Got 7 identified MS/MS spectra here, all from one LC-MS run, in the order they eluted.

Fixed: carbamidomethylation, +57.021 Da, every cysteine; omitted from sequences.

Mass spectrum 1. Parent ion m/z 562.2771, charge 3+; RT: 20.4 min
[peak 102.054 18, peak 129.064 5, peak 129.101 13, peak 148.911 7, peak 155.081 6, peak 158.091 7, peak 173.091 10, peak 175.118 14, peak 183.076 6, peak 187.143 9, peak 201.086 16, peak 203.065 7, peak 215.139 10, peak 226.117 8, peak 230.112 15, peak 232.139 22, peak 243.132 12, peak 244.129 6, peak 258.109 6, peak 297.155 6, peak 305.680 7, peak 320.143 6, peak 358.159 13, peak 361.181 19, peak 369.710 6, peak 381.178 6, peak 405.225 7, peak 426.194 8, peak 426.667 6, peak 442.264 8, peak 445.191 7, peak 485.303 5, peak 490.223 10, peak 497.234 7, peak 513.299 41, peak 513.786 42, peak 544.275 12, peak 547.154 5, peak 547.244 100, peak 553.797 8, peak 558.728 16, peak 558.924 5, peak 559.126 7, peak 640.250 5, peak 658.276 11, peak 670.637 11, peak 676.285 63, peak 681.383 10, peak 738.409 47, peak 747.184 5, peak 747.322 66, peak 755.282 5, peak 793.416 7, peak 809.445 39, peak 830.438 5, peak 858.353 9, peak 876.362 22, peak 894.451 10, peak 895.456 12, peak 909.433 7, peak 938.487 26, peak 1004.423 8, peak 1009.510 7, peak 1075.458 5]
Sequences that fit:
- KDVVAPAGAEAEGEEGR - near certain
Modified residues: none; Error: +1.8 ppm; Protein match: C3H1-type domain-containing protein (TGME49_308870, A0A125YG75)
Assignments:
[peak 102.054 18 (E immonium), peak 129.064 5 (internal AG), peak 129.101 13 (unknown), peak 148.911 7 (unknown), peak 155.081 6 (unknown), peak 158.091 7 (y1-NH3+), peak 173.091 10 (internal AE-CO), peak 175.118 14 (y1+), peak 183.076 6 (internal AE-H2O), peak 187.143 9 (unknown), peak 201.086 16 (internal AE), peak 203.065 7 (unknown), peak 215.139 10 (unknown), peak 226.117 8 (b2-H2O+), peak 230.112 15 (unknown), peak 232.139 22 (y2+), peak 243.132 12 (unknown), peak 244.129 6 (b2+), peak 258.109 6 (internal GAE), peak 297.155 6 (internal APAG), peak 305.680 7 (b6++), peak 320.143 6 (unknown), peak 358.159 13 (unknown), peak 361.181 19 (y3+), peak 369.710 6 (b8++), peak 381.178 6 (unknown), peak 405.225 7 (b9++), peak 426.194 8 (internal PAGAE), peak 426.667 6 (unknown), peak 442.264 8 (b4+), peak 445.191 7 (unknown), peak 485.303 5 (a5+), peak 490.223 10 (y4+), peak 497.234 7 (internal PAGAEA), peak 513.299 41 (b5+), peak 513.786 42 (unknown), peak 544.275 12 (unknown), peak 547.154 5 (unknown), peak 547.244 100 (y5+), peak 553.797 8 (unknown), peak 558.728 16 (unknown), peak 558.924 5 (unknown), peak 559.126 7 (unknown), peak 640.250 5 (unknown), peak 658.276 11 (y6-H2O+), peak 670.637 11 (unknown), peak 676.285 63 (y6+), peak 681.383 10 (b7+), peak 738.409 47 (b8+), peak 747.184 5 (unknown), peak 747.322 66 (y7+), peak 755.282 5 (unknown), peak 793.416 7 (unknown), peak 809.445 39 (b9+), peak 830.438 5 (unknown), peak 858.353 9 (y8-H2O+), peak 876.362 22 (y8+), peak 894.451 10 (unknown), peak 895.456 12 (unknown), peak 909.433 7 (unknown), peak 938.487 26 (b10+), peak 1004.423 8 (y10+), peak 1009.510 7 (unknown), peak 1075.458 5 (y11+)]

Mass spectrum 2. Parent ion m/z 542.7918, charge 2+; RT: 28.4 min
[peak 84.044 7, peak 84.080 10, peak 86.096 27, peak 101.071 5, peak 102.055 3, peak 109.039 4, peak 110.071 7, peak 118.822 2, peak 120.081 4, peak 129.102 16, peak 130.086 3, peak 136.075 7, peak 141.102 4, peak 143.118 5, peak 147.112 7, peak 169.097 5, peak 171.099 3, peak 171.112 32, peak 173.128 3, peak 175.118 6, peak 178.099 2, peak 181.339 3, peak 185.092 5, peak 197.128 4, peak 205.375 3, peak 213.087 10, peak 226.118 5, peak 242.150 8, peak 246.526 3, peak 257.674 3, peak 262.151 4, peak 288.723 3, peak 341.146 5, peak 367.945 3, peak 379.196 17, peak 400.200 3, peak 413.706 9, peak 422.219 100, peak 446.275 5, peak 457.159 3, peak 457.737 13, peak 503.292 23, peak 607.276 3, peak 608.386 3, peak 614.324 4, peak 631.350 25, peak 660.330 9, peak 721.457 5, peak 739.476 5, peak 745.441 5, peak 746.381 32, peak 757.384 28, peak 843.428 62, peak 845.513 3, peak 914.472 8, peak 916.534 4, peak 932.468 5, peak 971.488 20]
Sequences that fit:
- LGAPDQGGLTR - near certain
Modified residues: none; Error: +1.6 ppm; Protein match: Corepressor complex CRC230 (CRC230, S8EVD3)
Assignments:
[peak 84.044 7 (Q-NH3 immonium), peak 84.080 10 (unknown), peak 86.096 27 (L/I immonium), peak 101.071 5 (Q immonium), peak 102.055 3 (unknown), peak 109.039 4 (unknown), peak 110.071 7 (unknown), peak 118.822 2 (unknown), peak 120.081 4 (unknown), peak 129.102 16 (unknown), peak 130.086 3 (unknown), peak 136.075 7 (unknown), peak 141.102 4 (internal AP-CO), peak 143.118 5 (a2+), peak 147.112 7 (unknown), peak 169.097 5 (internal AP), peak 171.099 3 (unknown), peak 171.112 32 (b2+), peak 173.128 3 (unknown), peak 175.118 6 (y1+), peak 178.099 2 (unknown), peak 181.339 3 (unknown), peak 185.092 5 (internal PD-CO), peak 197.128 4 (unknown), peak 205.375 3 (unknown), peak 213.087 10 (internal PD), peak 226.118 5 (internal GAP), peak 242.150 8 (b3+), peak 246.526 3 (unknown), peak 257.674 3 (unknown), peak 262.151 4 (unknown), peak 288.723 3 (unknown), peak 341.146 5 (internal PDQ), peak 367.945 3 (unknown), peak 379.196 17 (unknown), peak 400.200 3 (unknown), peak 413.706 9 (y8-NH3++), peak 422.219 100 (y8++), peak 446.275 5 (y4+), peak 457.159 3 (unknown), peak 457.737 13 (y9++), peak 503.292 23 (y5+), peak 607.276 3 (unknown), peak 608.386 3 (unknown), peak 614.324 4 (y6-NH3+), peak 631.350 25 (y6+), peak 660.330 9 (unknown), peak 721.457 5 (unknown), peak 739.476 5 (unknown), peak 745.441 5 (unknown), peak 746.381 32 (y7+), peak 757.384 28 (unknown), peak 843.428 62 (y8+), peak 845.513 3 (unknown), peak 914.472 8 (y9+), peak 916.534 4 (unknown), peak 932.468 5 (unknown), peak 971.488 20 (y10+)]

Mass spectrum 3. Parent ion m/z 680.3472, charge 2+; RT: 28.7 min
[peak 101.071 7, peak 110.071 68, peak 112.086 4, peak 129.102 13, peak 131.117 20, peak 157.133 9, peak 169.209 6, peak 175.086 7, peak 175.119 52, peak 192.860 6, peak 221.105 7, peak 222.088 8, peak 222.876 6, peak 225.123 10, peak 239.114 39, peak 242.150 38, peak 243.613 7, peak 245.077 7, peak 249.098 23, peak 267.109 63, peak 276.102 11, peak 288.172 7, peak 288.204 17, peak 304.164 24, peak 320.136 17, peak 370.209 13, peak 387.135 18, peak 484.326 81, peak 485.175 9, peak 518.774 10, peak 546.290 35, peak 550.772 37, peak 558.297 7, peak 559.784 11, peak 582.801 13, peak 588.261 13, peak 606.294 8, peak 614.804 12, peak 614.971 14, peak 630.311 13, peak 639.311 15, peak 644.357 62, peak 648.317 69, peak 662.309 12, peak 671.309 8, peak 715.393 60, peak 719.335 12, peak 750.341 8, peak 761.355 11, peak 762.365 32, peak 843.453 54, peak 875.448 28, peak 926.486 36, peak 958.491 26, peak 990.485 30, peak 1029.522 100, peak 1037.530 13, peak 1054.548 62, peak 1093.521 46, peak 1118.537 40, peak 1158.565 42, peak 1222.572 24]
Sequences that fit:
- LQQM(ox)QACPVLR - near certain
Modified residues: oxidation on M4; Error: -0.0 ppm; Protein match: Chorein N-terminal domain-containing protein (TGME49_291180, S8F0C5)
Assignments:
[peak 101.071 7 (Q immonium), peak 110.071 68 (unknown), peak 112.086 4 (R-NH3 immonium), peak 129.102 13 (unknown), peak 131.117 20 (unknown), peak 157.133 9 (unknown), peak 169.209 6 (unknown), peak 175.086 7 (unknown), peak 175.119 52 (y1+), peak 192.860 6 (unknown), peak 221.105 7 (unknown), peak 222.088 8 (unknown), peak 222.876 6 (unknown), peak 225.123 10 (b2-NH3+), peak 239.114 39 (unknown), peak 242.150 38 (b2+), peak 243.613 7 (unknown), peak 245.077 7 (unknown), peak 249.098 23 (unknown), peak 267.109 63 (unknown), peak 276.102 11 (unknown), peak 288.172 7 (unknown), peak 288.204 17 (y2+), peak 304.164 24 (unknown), peak 320.136 17 (unknown), peak 370.209 13 (b3+), peak 387.135 18 (unknown), peak 484.326 81 (y4+), peak 485.175 9 (unknown), peak 518.774 10 (unknown), peak 546.290 35 (unknown), peak 550.772 37 (unknown), peak 558.297 7 (unknown), peak 559.784 11 (unknown), peak 582.801 13 (unknown), peak 588.261 13 (unknown), peak 606.294 8 (unknown), peak 614.804 12 (unknown), peak 614.971 14 (unknown), peak 630.311 13 (unknown), peak 639.311 15 (unknown), peak 644.357 62 (y5+), peak 648.317 69 (unknown), peak 662.309 12 (unknown), peak 671.309 8 (unknown), peak 715.393 60 (y6+), peak 719.335 12 (unknown), peak 750.341 8 (unknown), peak 761.355 11 (unknown), peak 762.365 32 (unknown), peak 843.453 54 (y7+), peak 875.448 28 (unknown), peak 926.486 36 (y8-CH4SO+), peak 958.491 26 (unknown), peak 990.485 30 (y8+), peak 1029.522 100 (unknown), peak 1037.530 13 (unknown), peak 1054.548 62 (y9-CH4SO+), peak 1093.521 46 (unknown), peak 1118.537 40 (y9+), peak 1158.565 42 (unknown), peak 1222.572 24 (unknown)]

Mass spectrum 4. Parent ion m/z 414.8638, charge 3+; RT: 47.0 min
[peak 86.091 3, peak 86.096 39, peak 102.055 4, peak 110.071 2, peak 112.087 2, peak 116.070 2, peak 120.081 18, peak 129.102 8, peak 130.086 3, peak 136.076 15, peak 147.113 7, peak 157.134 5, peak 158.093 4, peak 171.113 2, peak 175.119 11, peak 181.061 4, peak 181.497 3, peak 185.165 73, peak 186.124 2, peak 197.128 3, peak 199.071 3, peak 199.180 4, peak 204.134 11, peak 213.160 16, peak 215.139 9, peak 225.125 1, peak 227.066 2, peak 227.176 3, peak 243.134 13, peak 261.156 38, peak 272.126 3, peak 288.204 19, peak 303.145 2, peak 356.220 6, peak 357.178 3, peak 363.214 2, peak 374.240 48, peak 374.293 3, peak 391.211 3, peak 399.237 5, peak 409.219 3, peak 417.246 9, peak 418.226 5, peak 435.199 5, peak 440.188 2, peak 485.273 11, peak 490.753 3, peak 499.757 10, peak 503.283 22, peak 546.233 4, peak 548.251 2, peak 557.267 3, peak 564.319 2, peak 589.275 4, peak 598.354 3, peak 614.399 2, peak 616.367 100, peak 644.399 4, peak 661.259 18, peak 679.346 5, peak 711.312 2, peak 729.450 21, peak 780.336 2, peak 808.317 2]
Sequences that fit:
- EDYRDFEIR - near certain
Modified residues: none; Error: +1.5 ppm; Protein match: Kinesin motor domain-containing protein (TGME49_267370, S8EYX5)
Assignments:
[peak 86.091 3 (unknown), peak 86.096 39 (L/I immonium), peak 102.055 4 (a1+), peak 110.071 2 (unknown), peak 112.087 2 (R-NH3 immonium), peak 116.070 2 (unknown), peak 120.081 18 (F immonium), peak 129.102 8 (unknown), peak 130.086 3 (unknown), peak 136.076 15 (Y immonium), peak 147.113 7 (unknown), peak 157.134 5 (unknown), peak 158.093 4 (y1-NH3+), peak 171.113 2 (unknown), peak 175.119 11 (y1+), peak 181.061 4 (unknown), peak 181.497 3 (unknown), peak 185.165 73 (unknown), peak 186.124 2 (unknown), peak 197.128 3 (unknown), peak 199.071 3 (unknown), peak 199.180 4 (unknown), peak 204.134 11 (unknown), peak 213.160 16 (unknown), peak 215.139 9 (unknown), peak 225.125 1 (unknown), peak 227.066 2 (b2-H2O+), peak 227.176 3 (unknown), peak 243.134 13 (unknown), peak 261.156 38 (unknown), peak 272.126 3 (unknown), peak 288.204 19 (y2+), peak 303.145 2 (unknown), peak 356.220 6 (unknown), peak 357.178 3 (unknown), peak 363.214 2 (unknown), peak 374.240 48 (unknown), peak 374.293 3 (unknown), peak 391.211 3 (unknown), peak 399.237 5 (y3-H2O+), peak 409.219 3 (y6-H2O++), peak 417.246 9 (y3+), peak 418.226 5 (y6++), peak 435.199 5 (internal DYR), peak 440.188 2 (unknown), peak 485.273 11 (unknown), peak 490.753 3 (y7-H2O++), peak 499.757 10 (y7++), peak 503.283 22 (unknown), peak 546.233 4 (b4-H2O+), peak 548.251 2 (internal RDFE), peak 557.267 3 (y8++), peak 564.319 2 (y4+), peak 589.275 4 (unknown), peak 598.354 3 (unknown), peak 614.399 2 (unknown), peak 616.367 100 (unknown), peak 644.399 4 (unknown), peak 661.259 18 (b5-H2O+), peak 679.346 5 (y5+), peak 711.312 2 (unknown), peak 729.450 21 (unknown), peak 780.336 2 (unknown), peak 808.317 2 (unknown)]

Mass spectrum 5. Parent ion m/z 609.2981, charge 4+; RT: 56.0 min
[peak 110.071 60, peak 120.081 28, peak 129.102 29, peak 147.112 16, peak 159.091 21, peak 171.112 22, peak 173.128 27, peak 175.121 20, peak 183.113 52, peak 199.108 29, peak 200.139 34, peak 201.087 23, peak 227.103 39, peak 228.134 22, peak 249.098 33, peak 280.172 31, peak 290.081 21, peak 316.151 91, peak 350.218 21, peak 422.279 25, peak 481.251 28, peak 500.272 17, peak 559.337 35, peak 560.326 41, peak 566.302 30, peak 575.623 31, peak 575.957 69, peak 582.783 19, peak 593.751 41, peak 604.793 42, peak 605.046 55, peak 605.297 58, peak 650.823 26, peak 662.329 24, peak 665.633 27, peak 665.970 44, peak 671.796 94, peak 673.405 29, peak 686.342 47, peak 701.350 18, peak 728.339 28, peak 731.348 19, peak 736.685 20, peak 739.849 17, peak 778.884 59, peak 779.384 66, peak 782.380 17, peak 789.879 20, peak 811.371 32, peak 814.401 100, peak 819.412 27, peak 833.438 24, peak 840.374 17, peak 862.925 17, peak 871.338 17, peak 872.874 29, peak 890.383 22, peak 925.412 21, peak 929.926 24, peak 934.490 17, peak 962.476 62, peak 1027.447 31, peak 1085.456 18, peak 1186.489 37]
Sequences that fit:
- QVLVHICEIGVTCNSDRHPEA - near certain
Modified residues: only the fixed ones; Error: +4.3 ppm; Protein match: Transmembrane protein (TGME49_212300, S8G5E3)
Assignments:
[peak 110.071 60 (H immonium), peak 120.081 28 (unknown), peak 129.102 29 (unknown), peak 147.112 16 (unknown), peak 159.091 21 (unknown), peak 171.112 22 (internal IG), peak 173.128 27 (unknown), peak 175.121 20 (unknown), peak 183.113 52 (unknown), peak 199.108 29 (internal PE-CO), peak 200.139 34 (a2+), peak 201.087 23 (y2-H2O+), peak 227.103 39 (internal PE), peak 228.134 22 (b2+), peak 249.098 33 (unknown), peak 280.172 31 (b5-H2O++), peak 290.081 21 (internal CE), peak 316.151 91 (y3+), peak 350.218 21 (internal LVH), peak 422.279 25 (b4-H2O+), peak 481.251 28 (b8-H2O++), peak 500.272 17 (unknown), peak 559.337 35 (b5-H2O+), peak 560.326 41 (b5-NH3+), peak 566.302 30 (b10-H2O++), peak 575.623 31 (unknown), peak 575.957 69 (unknown), peak 582.783 19 (unknown), peak 593.751 41 (y10++), peak 604.793 42 (parent-H2O++++), peak 605.046 55 (parent-NH3++++), peak 605.297 58 (parent-NH3++++ isotope), peak 650.823 26 (unknown), peak 662.329 24 (unknown), peak 665.633 27 (y17+++), peak 665.970 44 (y17+++ isotope), peak 671.796 94 (y12++), peak 673.405 29 (b6-NH3+), peak 686.342 47 (unknown), peak 701.350 18 (unknown), peak 728.339 28 (y13++), peak 731.348 19 (unknown), peak 736.685 20 (unknown), peak 739.849 17 (unknown), peak 778.884 59 (unknown), peak 779.384 66 (unknown), peak 782.380 17 (b20+++), peak 789.879 20 (unknown), peak 811.371 32 (y7+), peak 814.401 100 (unknown), peak 819.412 27 (unknown), peak 833.438 24 (b7-NH3+), peak 840.374 17 (unknown), peak 862.925 17 (unknown), peak 871.338 17 (unknown), peak 872.874 29 (y15++), peak 890.383 22 (unknown), peak 925.412 21 (y8+), peak 929.926 24 (unknown), peak 934.490 17 (unknown), peak 962.476 62 (b8-NH3+), peak 1027.447 31 (unknown), peak 1085.456 18 (y9+), peak 1186.489 37 (y10+)]

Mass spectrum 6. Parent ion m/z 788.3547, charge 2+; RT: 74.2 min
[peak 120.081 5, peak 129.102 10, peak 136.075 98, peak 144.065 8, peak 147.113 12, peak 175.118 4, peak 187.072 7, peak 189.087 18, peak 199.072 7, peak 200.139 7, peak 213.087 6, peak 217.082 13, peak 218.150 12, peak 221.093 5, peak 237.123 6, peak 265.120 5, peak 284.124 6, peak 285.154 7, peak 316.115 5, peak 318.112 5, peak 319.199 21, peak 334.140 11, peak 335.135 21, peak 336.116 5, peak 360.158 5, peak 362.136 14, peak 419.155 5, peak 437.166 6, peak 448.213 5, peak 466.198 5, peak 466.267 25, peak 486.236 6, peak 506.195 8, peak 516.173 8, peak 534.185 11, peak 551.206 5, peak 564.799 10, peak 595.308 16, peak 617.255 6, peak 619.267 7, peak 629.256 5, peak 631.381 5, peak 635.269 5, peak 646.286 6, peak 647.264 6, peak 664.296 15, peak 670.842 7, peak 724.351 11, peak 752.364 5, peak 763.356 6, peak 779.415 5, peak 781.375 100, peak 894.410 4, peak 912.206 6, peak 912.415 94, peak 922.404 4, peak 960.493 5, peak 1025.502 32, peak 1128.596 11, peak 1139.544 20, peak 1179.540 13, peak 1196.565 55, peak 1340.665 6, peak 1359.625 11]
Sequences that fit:
- DTYGNLMGEEFTAK - near certain
Modified residues: none; Error: +1.6 ppm; Protein match: Phosphate carrier, putative (TGME49_278990, A0A125YTR3)
Assignments:
[peak 120.081 5 (F immonium), peak 129.102 10 (y1-H2O+), peak 136.075 98 (Y immonium), peak 144.065 8 (unknown), peak 147.113 12 (y1+), peak 175.118 4 (unknown), peak 187.072 7 (internal GE), peak 189.087 18 (a2+), peak 199.072 7 (b2-H2O+), peak 200.139 7 (y2-H2O+), peak 213.087 6 (unknown), peak 217.082 13 (b2+), peak 218.150 12 (y2+), peak 221.093 5 (internal YG), peak 237.123 6 (internal TY-CO), peak 265.120 5 (internal TY), peak 284.124 6 (unknown), peak 285.154 7 (internal GNL), peak 316.115 5 (internal GEE), peak 318.112 5 (internal MGE), peak 319.199 21 (y3+), peak 334.140 11 (unknown), peak 335.135 21 (internal YGN), peak 336.116 5 (unknown), peak 360.158 5 (unknown), peak 362.136 14 (b3-H2O+), peak 419.155 5 (b4-H2O+), peak 437.166 6 (b4+), peak 448.213 5 (unknown), peak 466.198 5 (unknown), peak 466.267 25 (y4+), peak 486.236 6 (unknown), peak 506.195 8 (unknown), peak 516.173 8 (unknown), peak 534.185 11 (b5-NH3+), peak 551.206 5 (b5+), peak 564.799 10 (unknown), peak 595.308 16 (y5+), peak 617.255 6 (unknown), peak 619.267 7 (unknown), peak 629.256 5 (unknown), peak 631.381 5 (unknown), peak 635.269 5 (unknown), peak 646.286 6 (b6-H2O+), peak 647.264 6 (b6-NH3+), peak 664.296 15 (b6+), peak 670.842 7 (unknown), peak 724.351 11 (y6+), peak 752.364 5 (unknown), peak 763.356 6 (unknown), peak 779.415 5 (unknown), peak 781.375 100 (y7+), peak 894.410 4 (y8-H2O+), peak 912.206 6 (unknown), peak 912.415 94 (y8+), peak 922.404 4 (unknown), peak 960.493 5 (unknown), peak 1025.502 32 (y9+), peak 1128.596 11 (unknown), peak 1139.544 20 (y10+), peak 1179.540 13 (y11-NH3+), peak 1196.565 55 (y11+), peak 1340.665 6 (unknown), peak 1359.625 11 (y12+)]

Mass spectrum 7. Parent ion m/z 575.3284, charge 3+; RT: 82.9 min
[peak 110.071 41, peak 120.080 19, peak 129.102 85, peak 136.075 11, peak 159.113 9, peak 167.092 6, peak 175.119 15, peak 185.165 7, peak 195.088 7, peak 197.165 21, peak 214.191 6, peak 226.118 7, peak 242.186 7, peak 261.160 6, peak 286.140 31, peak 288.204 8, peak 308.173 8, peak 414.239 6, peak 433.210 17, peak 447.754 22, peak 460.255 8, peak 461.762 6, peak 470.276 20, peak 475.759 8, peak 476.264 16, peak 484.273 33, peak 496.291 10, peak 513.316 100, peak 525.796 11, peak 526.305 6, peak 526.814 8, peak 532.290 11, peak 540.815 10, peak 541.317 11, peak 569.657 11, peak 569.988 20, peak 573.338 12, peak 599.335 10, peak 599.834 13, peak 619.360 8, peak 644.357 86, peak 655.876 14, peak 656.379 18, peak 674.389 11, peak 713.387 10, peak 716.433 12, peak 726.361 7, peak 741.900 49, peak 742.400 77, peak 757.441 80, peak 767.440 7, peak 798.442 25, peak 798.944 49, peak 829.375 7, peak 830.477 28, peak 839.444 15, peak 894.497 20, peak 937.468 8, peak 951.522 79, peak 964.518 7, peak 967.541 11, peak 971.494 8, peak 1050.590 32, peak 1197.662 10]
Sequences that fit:
- KIGDLFVGHLMPQLR - near certain
Modified residues: none; Error: +1.8 ppm
Assignments:
[peak 110.071 41 (H immonium), peak 120.080 19 (F immonium), peak 129.102 85 (unknown), peak 136.075 11 (unknown), peak 159.113 9 (unknown), peak 167.092 6 (internal GH-CO), peak 175.119 15 (y1+), peak 185.165 7 (unknown), peak 195.088 7 (internal GH), peak 197.165 21 (unknown), peak 214.191 6 (a2+), peak 226.118 7 (internal PQ), peak 242.186 7 (b2+), peak 261.160 6 (internal LF), peak 286.140 31 (internal IGD), peak 288.204 8 (y2+), peak 308.173 8 (internal GHL), peak 414.239 6 (b4+), peak 433.210 17 (internal GDLF), peak 447.754 22 (y7++), peak 460.255 8 (unknown), peak 461.762 6 (unknown), peak 470.276 20 (unknown), peak 475.759 8 (b9-NH3++), peak 476.264 16 (y8++), peak 484.273 33 (b9++), peak 496.291 10 (y4-NH3+), peak 513.316 100 (y4+), peak 525.796 11 (y9++), peak 526.305 6 (unknown), peak 526.814 8 (unknown), peak 532.290 11 (unknown), peak 540.815 10 (b10++), peak 541.317 11 (b10++ isotope), peak 569.657 11 (parent-NH3+++), peak 569.988 20 (parent-NH3+++ isotope), peak 573.338 12 (unknown), peak 599.335 10 (y10++), peak 599.834 13 (y10++ isotope), peak 619.360 8 (unknown), peak 644.357 86 (y5+), peak 655.876 14 (y11++), peak 656.379 18 (b6-H2O+), peak 674.389 11 (b6+), peak 713.387 10 (y12++), peak 716.433 12 (unknown), peak 726.361 7 (unknown), peak 741.900 49 (y13++), peak 742.400 77 (y13++ isotope), peak 757.441 80 (y6+), peak 767.440 7 (unknown), peak 798.442 25 (y14++), peak 798.944 49 (y14++ isotope), peak 829.375 7 (unknown), peak 830.477 28 (b8+), peak 839.444 15 (unknown), peak 894.497 20 (y7+), peak 937.468 8 (unknown), peak 951.522 79 (y8+), peak 964.518 7 (unknown), peak 967.541 11 (b9+), peak 971.494 8 (unknown), peak 1050.590 32 (y9+), peak 1197.662 10 (y10+)]

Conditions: The analysed material came from Toxoplasma gondii ME49. Recorded for this sample: strain: ME49; extract: in-gel tryptic digest. The enzyme used for digestion was trypsin. Instrument for these spectra: Orbitrap Eclipse.